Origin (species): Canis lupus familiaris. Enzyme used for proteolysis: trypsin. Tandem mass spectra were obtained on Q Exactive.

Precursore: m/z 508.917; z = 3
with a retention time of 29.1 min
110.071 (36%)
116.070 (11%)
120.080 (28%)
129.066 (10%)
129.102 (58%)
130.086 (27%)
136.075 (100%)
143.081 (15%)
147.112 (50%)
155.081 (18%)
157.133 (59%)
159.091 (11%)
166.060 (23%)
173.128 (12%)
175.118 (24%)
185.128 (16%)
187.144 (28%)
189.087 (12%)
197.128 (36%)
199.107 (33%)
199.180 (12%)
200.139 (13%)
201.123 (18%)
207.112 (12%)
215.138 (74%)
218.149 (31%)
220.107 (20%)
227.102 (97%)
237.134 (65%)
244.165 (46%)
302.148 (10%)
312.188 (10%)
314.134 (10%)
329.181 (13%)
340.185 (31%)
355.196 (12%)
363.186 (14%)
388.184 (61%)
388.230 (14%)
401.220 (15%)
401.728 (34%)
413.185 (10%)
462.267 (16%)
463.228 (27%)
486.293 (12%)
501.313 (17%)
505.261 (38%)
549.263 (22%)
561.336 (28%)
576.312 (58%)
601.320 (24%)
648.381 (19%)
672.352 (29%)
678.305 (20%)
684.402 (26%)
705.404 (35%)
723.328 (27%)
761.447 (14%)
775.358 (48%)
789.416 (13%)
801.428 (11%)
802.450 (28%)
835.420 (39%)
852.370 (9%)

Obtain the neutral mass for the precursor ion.
First m/z − 1.00728, then × 3: 1523.729 Da.

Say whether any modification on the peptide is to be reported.
No, nothing to report.

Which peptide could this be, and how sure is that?
VHPEIPESMSAEAK
Estimated confidence: 0.99

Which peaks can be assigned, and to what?
110.071 Imm-H | 129.102 y1-H2O | 130.086 y1-NH3 | 147.112 y1 | 200.139 y2-H2O | 201.123 y2-NH3 | 218.149 y2 | 237.134 b2 | 314.134 int. PES | 329.181 y3-H2O | 340.185 int. PEI | 463.228 b4 | 505.261 y5 | 576.312 b5 | 723.328 y7 | 852.370 y8

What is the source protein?
mitogen-activated protein kinase kinase kinase (MAP3K5, A0A8C0M897), residues 891 to 904.

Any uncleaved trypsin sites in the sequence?
None present.

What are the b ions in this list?
b2, b4 and b5.